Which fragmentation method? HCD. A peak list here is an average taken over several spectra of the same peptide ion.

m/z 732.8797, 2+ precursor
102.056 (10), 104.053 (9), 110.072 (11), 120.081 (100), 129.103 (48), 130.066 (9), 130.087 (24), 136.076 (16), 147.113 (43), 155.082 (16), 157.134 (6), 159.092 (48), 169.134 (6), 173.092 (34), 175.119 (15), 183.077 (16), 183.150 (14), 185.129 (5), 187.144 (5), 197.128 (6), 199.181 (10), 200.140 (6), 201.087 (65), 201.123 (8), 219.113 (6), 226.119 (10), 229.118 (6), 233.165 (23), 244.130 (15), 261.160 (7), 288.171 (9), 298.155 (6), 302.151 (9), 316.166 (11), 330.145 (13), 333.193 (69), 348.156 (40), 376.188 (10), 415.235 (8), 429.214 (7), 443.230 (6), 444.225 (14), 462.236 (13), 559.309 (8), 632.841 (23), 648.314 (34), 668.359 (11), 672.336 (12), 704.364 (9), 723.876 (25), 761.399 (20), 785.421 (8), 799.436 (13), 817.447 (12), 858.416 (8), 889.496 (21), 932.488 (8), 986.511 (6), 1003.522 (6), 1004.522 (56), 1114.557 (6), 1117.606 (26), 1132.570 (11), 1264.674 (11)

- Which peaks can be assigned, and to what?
  147.113 [y1 +K], 333.193 [y2 +W], 462.236 [y3 +E], 648.314 [y4 +W], 761.399 [y5 +I], 889.496 [y6 +K], 1004.522 [y7 +D], 1117.606 [y8 +I], 559.309 [y8^2], 1264.674 [y9 +F], 632.841 [y9^2], 668.359 [y10^2 +A], 201.087 [b2 +EA], 348.156 [b3 +F], 704.364 [b6 +IDK], 817.447 [b7 +I], 1003.522 [b8 +W], 1132.570 [b9 +E], 129.103 [y1-18], 130.087 [y1-17], 316.166 [y2-17], 444.225 [y3-18], 183.077 [b2-18], 330.145 [b3-18], 443.230 [b4-18], 799.436 [b7-18], 1114.557 [b9-18], 102.056 [a1], 173.092 [a2], 723.876 [precursor-18^2], 201.123 [int(ID-28)], 219.113 [int(AF)], 229.118 [int(ID)], 233.165 [int(FI-28)], 244.130 [int(DK)], 261.160 [int(FI)], 376.188 [int(FID)], 429.214 [int(IWE)], 120.081 [imm(F)], 159.092 [imm(W)]

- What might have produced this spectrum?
  EAFIDKIWEWK
Match probability: 99%
Runners-up: none found

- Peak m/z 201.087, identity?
  The ion b2 gives the peak at m/z 201.087; it corresponds to the first 2 residues (EA), charge 1+.